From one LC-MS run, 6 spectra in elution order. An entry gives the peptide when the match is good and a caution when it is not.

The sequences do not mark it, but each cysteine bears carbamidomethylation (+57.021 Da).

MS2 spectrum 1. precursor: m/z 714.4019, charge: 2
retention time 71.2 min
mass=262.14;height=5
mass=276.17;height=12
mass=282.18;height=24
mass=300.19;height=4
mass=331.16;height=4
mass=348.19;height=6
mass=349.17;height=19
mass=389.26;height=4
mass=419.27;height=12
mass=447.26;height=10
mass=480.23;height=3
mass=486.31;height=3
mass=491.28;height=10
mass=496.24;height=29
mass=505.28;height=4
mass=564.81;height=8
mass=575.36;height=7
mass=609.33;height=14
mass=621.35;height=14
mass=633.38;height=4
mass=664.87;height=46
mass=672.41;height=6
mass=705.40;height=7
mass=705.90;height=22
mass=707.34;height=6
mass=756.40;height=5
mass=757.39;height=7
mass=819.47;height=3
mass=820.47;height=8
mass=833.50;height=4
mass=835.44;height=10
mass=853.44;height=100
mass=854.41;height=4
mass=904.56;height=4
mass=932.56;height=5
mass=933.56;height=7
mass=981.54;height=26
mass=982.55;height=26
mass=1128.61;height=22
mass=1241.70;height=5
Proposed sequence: VSLFKPFIFSDK
Posterior probability: 99%
Formula: C71H106N14O17
Calculated monoisotopic mass: 1426.7860 Da
Bonds covered: 10 of 11
Fragment matches:
mass=262.14;height=5 y2+
mass=276.17;height=12 internal FK
mass=282.18;height=24 b3-H2O+
mass=300.19;height=4 b3+
mass=331.16;height=4 y3-H2O+
mass=348.19;height=6 internal SLF
mass=349.17;height=19 y3+
mass=389.26;height=4 internal LFK
mass=419.27;height=12 a4+
mass=447.26;height=10 b4+
mass=480.23;height=3 ?
mass=486.31;height=3 internal LFKP
mass=491.28;height=10 y8++
mass=496.24;height=29 y4+
mass=505.28;height=4 internal PFIF
mass=564.81;height=8 y9++
mass=575.36;height=7 b5+
mass=609.33;height=14 y5+
mass=621.35;height=14 y10++
mass=633.38;height=4 ?
mass=664.87;height=46 y11++
mass=672.41;height=6 b6+
mass=705.40;height=7 precursor-H2O++
mass=705.90;height=22 precursor-NH3++
mass=707.34;height=6 internal PFIFSD
mass=756.40;height=5 y6+
mass=757.39;height=7 ?
mass=819.47;height=3 b7+
mass=820.47;height=8 ?
mass=833.50;height=4 ?
mass=835.44;height=10 y7-H2O+
mass=853.44;height=100 y7+
mass=854.41;height=4 ?
mass=904.56;height=4 a8+
mass=932.56;height=5 b8+
mass=933.56;height=7 ?
mass=981.54;height=26 y8+
mass=982.55;height=26 y8+ iso1
mass=1128.61;height=22 y9+
mass=1241.70;height=5 y10+

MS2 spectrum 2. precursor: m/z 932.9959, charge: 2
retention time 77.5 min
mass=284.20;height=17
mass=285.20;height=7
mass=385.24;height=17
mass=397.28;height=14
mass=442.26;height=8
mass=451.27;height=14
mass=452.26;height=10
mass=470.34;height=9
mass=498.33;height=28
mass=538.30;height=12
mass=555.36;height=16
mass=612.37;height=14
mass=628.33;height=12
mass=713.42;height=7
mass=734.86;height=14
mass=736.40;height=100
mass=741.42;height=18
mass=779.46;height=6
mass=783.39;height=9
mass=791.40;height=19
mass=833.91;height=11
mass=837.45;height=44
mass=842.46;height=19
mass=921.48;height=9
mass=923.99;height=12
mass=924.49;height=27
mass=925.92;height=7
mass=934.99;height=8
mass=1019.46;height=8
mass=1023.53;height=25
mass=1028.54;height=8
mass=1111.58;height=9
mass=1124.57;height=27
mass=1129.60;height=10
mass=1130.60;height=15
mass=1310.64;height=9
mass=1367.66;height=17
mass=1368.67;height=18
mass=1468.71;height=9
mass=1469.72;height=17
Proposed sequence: GLILTGGETWTPTSYIR
Posterior probability: 99%
Formula: C85H133N21O26
Calculated monoisotopic mass: 1863.9731 Da
Bonds covered: 11 of 16
Fragment matches:
mass=284.20;height=17 b3+
mass=285.20;height=7 ?
mass=385.24;height=17 internal ILTG
mass=397.28;height=14 b4+
mass=442.26;height=8 ?
mass=451.27;height=14 y3+
mass=452.26;height=10 ?
mass=470.34;height=9 a5+
mass=498.33;height=28 b5+
mass=538.30;height=12 y4+
mass=555.36;height=16 b6+
mass=612.37;height=14 b7+
mass=628.33;height=12 ?
mass=713.42;height=7 a8+
mass=734.86;height=14 y13++
mass=736.40;height=100 y6+
mass=741.42;height=18 b8+
mass=779.46;height=6 ?
mass=783.39;height=9 ?
mass=791.40;height=19 y14++
mass=833.91;height=11 ?
mass=837.45;height=44 y7+
mass=842.46;height=19 b9+
mass=921.48;height=9 ?
mass=923.99;height=12 precursor-H2O++
mass=924.49;height=27 precursor-NH3++
mass=925.92;height=7 ?
mass=934.99;height=8 ?
mass=1019.46;height=8 ?
mass=1023.53;height=25 y8+
mass=1028.54;height=8 b10+
mass=1111.58;height=9 b11-H2O+
mass=1124.57;height=27 y9+
mass=1129.60;height=10 b11+
mass=1130.60;height=15 ?
mass=1310.64;height=9 y11+
mass=1367.66;height=17 y12+
mass=1368.67;height=18 y12+ iso1
mass=1468.71;height=9 y13+
mass=1469.72;height=17 ?

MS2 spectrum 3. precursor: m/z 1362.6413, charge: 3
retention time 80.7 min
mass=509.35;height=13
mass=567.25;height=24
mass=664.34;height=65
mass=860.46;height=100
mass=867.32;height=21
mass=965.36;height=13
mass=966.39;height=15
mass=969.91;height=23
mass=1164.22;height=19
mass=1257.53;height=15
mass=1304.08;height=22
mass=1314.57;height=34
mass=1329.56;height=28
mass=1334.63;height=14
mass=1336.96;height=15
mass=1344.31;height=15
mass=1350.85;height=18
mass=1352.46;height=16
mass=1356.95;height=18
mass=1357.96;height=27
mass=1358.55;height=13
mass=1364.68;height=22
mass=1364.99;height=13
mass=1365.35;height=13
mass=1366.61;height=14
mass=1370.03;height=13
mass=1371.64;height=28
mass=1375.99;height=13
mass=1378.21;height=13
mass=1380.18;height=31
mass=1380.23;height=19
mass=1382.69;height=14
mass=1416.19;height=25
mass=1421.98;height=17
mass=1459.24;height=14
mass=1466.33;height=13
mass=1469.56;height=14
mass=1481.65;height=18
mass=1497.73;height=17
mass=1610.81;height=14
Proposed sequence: NMGDGTYQVQYAPYEQGPHQLEVTYENIPVPGSTFR
Posterior probability: 60%
Competing matches: something else - 40%
Fragment matches:
mass=509.35;height=13 ?
mass=567.25;height=24 ?
mass=664.34;height=65 y6+
mass=860.46;height=100 y8+
mass=867.32;height=21 b8+
mass=965.36;height=13 ?
mass=966.39;height=15 b9+
mass=969.91;height=23 ?
mass=1164.22;height=19 ?
mass=1257.53;height=15 b11+
mass=1304.08;height=22 ?
mass=1314.57;height=34 ?
mass=1329.56;height=28 ?
mass=1334.63;height=14 ?
mass=1336.96;height=15 ?
mass=1344.31;height=15 ?
mass=1350.85;height=18 ?
mass=1352.46;height=16 ?
mass=1356.95;height=18 precursor-NH3+++
mass=1357.96;height=27 ?
mass=1358.55;height=13 ?
mass=1364.68;height=22 ?
mass=1364.99;height=13 ?
mass=1365.35;height=13 ?
mass=1366.61;height=14 ?
mass=1370.03;height=13 ?
mass=1371.64;height=28 ?
mass=1375.99;height=13 ?
mass=1378.21;height=13 ?
mass=1380.18;height=31 ?
mass=1380.23;height=19 ?
mass=1382.69;height=14 ?
mass=1416.19;height=25 ?
mass=1421.98;height=17 ?
mass=1459.24;height=14 ?
mass=1466.33;height=13 ?
mass=1469.56;height=14 ?
mass=1481.65;height=18 ?
mass=1497.73;height=17 ?
mass=1610.81;height=14 ?

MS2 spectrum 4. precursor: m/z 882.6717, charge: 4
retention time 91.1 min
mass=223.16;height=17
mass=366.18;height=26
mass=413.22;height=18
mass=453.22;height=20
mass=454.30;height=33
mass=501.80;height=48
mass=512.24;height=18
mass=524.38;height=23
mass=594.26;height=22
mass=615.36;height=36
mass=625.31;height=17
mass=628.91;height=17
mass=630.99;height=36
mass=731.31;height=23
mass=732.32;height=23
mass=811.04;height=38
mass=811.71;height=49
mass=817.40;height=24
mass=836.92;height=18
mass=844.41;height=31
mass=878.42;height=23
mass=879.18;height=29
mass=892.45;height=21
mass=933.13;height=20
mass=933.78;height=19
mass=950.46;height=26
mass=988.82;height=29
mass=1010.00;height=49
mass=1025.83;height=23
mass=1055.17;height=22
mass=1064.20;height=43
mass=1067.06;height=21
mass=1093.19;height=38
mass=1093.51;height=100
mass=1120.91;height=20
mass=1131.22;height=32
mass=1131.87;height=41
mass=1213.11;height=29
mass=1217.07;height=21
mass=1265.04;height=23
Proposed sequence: HLDSMFIMEEYLEKECQDLDYTIVRPPR
Posterior probability: 90%
Formula: C155H239N39O49S3
Calculated monoisotopic mass: 3526.6571 Da
Bonds covered: 7 of 27
Fragment matches:
mass=223.16;height=17 a2+
mass=366.18;height=26 b3+
mass=413.22;height=18 ?
mass=453.22;height=20 b4+
mass=454.30;height=33 ?
mass=501.80;height=48 ?
mass=512.24;height=18 ?
mass=524.38;height=23 ?
mass=594.26;height=22 ?
mass=615.36;height=36 y10++
mass=625.31;height=17 ?
mass=628.91;height=17 ?
mass=630.99;height=36 ?
mass=731.31;height=23 b6+
mass=732.32;height=23 ?
mass=811.04;height=38 ?
mass=811.71;height=49 ?
mass=817.40;height=24 ?
mass=836.92;height=18 ?
mass=844.41;height=31 b7+
mass=878.42;height=23 precursor-NH3++++
mass=879.18;height=29 ?
mass=892.45;height=21 ?
mass=933.13;height=20 y22+++
mass=933.78;height=19 ?
mass=950.46;height=26 ?
mass=988.82;height=29 ?
mass=1010.00;height=49 y16++
mass=1025.83;height=23 y24+++
mass=1055.17;height=22 ?
mass=1064.20;height=43 ?
mass=1067.06;height=21 ?
mass=1093.19;height=38 y26+++
mass=1093.51;height=100 ?
mass=1120.91;height=20 ?
mass=1131.22;height=32 ?
mass=1131.87;height=41 ?
mass=1213.11;height=29 ?
mass=1217.07;height=21 ?
mass=1265.04;height=23 ?

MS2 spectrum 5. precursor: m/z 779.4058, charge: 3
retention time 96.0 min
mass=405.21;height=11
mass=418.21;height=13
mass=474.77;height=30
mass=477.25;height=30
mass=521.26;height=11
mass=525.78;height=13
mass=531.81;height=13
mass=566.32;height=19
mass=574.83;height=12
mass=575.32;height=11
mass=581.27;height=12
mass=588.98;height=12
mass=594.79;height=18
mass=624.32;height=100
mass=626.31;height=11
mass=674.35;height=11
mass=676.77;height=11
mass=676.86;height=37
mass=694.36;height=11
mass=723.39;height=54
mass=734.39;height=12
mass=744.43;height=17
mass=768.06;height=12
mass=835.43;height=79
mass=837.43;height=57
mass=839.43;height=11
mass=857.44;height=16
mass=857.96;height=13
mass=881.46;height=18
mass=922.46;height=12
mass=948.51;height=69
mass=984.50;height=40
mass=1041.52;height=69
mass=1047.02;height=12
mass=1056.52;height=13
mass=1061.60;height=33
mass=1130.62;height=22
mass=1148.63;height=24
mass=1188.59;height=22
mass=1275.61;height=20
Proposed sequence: LILDHDQLLSFGFNVFCIGK
Posterior probability: 99%
Formula: C109H166N26O29S
Calculated monoisotopic mass: 2335.2035 Da
Bonds covered: 10 of 19
Fragment matches:
mass=405.21;height=11 internal LSFG
mass=418.21;height=13 ?
mass=474.77;height=30 b8++
mass=477.25;height=30 y4+
mass=521.26;height=11 y9++
mass=525.78;height=13 ?
mass=531.81;height=13 ?
mass=566.32;height=19 ?
mass=574.83;height=12 ?
mass=575.32;height=11 ?
mass=581.27;height=12 ?
mass=588.98;height=12 ?
mass=594.79;height=18 y10++
mass=624.32;height=100 y5+
mass=626.31;height=11 ?
mass=674.35;height=11 ?
mass=676.77;height=11 ?
mass=676.86;height=37 b12++
mass=694.36;height=11 ?
mass=723.39;height=54 y6+
mass=734.39;height=12 ?
mass=744.43;height=17 ?
mass=768.06;height=12 ?
mass=835.43;height=79 b7+
mass=837.43;height=57 y7+
mass=839.43;height=11 ?
mass=857.44;height=16 ?
mass=857.96;height=13 ?
mass=881.46;height=18 ?
mass=922.46;height=12 ?
mass=948.51;height=69 b8+
mass=984.50;height=40 y8+
mass=1041.52;height=69 y9+
mass=1047.02;height=12 y18-NH3++
mass=1056.52;height=13 ?
mass=1061.60;height=33 b9+
mass=1130.62;height=22 b10-H2O+
mass=1148.63;height=24 b10+
mass=1188.59;height=22 y10+
mass=1275.61;height=20 y11+

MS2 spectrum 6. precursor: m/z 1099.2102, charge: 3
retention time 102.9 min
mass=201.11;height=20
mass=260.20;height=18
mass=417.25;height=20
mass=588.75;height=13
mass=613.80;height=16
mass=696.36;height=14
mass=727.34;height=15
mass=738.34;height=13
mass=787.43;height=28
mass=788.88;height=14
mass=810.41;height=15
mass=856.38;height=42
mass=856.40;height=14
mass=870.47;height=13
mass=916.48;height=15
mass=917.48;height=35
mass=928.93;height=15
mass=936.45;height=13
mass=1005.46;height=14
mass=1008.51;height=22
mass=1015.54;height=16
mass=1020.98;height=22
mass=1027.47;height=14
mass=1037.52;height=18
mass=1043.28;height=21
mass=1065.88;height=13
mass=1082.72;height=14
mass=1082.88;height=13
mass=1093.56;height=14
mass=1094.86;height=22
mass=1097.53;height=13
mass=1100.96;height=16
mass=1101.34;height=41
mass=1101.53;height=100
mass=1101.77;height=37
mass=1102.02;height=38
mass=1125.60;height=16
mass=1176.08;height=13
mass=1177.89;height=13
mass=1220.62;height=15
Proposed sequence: TNPLDWEPFFSQLDTFTLQVEQIEEIR
Posterior probability: 90%
Formula: C151H223N35O48
Calculated monoisotopic mass: 3294.6085 Da
Bonds covered: 7 of 26
Protein match: SUEL-type lectin domain-containing protein (EDS130_LOCUS10618, A0A814C7F8)
Fragment matches:
mass=201.11;height=20 ?
mass=260.20;height=18 ?
mass=417.25;height=20 y3+
mass=588.75;height=13 ?
mass=613.80;height=16 ?
mass=696.36;height=14 ?
mass=727.34;height=15 b6+
mass=738.34;height=13 internal PLDWEP
mass=787.43;height=28 y6+
mass=788.88;height=14 ?
mass=810.41;height=15 ?
mass=856.38;height=42 b7+
mass=856.40;height=14 ?
mass=870.47;height=13 ?
mass=916.48;height=15 y7+
mass=917.48;height=35 y15++
mass=928.93;height=15 ?
mass=936.45;height=13 ?
mass=1005.46;height=14 ?
mass=1008.51;height=22 ?
mass=1015.54;height=16 y8+
mass=1020.98;height=22 ?
mass=1027.47;height=14 ?
mass=1037.52;height=18 ?
mass=1043.28;height=21 ?
mass=1065.88;height=13 ?
mass=1082.72;height=14 ?
mass=1082.88;height=13 ?
mass=1093.56;height=14 ?
mass=1094.86;height=22 ?
mass=1097.53;height=13 ?
mass=1100.96;height=16 ?
mass=1101.34;height=41 ?
mass=1101.53;height=100 ?
mass=1101.77;height=37 ?
mass=1102.02;height=38 ?
mass=1125.60;height=16 y9-H2O+
mass=1176.08;height=13 ?
mass=1177.89;height=13 ?
mass=1220.62;height=15 y20++

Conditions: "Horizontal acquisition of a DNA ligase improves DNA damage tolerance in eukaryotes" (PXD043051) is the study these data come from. Source organism: Adineta vaga. The sample: material: whole animal soluble protein extract. The protein sample was treated with trypsin for digestion. The instrument was timsTOF Pro.